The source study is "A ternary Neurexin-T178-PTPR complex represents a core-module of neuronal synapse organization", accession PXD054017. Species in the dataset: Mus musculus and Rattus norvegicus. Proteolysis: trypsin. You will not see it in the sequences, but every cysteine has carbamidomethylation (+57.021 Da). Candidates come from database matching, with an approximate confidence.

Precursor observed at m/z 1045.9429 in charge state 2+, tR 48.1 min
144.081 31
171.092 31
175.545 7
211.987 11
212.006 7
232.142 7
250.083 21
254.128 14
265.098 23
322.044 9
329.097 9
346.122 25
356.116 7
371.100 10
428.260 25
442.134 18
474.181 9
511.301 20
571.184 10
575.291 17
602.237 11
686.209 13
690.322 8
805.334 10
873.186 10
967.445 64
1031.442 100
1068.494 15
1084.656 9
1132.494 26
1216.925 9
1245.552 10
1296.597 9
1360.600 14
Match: [+27.9949]-WMQGAEDLTPEDDM[+15.9949]PVGR
Confidence: high, 85%
Could also be: something else [very low, 15%]
PTMs: formylation on the N-terminus and oxidation on M14
Calculated mass: 2089.8721 Da
Error: -0.4 ppm
Explained intensity: 56%
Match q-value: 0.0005
Order not fixed by the main ion series: W1-M2, G4-A5, D7-L8, P10-D12, P15-V16, G17-R18
Peak assignments: 232.142 -> y2, 428.260 -> y4, 575.291 -> y5, 690.322 -> y6, 1031.442 -> y9, 1132.494 -> y10, 1360.600 -> y12, 346.122 -> b2, 474.181 -> b3, 602.237 -> b5, 511.301 -> y5-CH4SO, 967.445 -> y9-CH4SO, 1068.494 -> y10-CH4SO, 1296.597 -> y12-CH4SO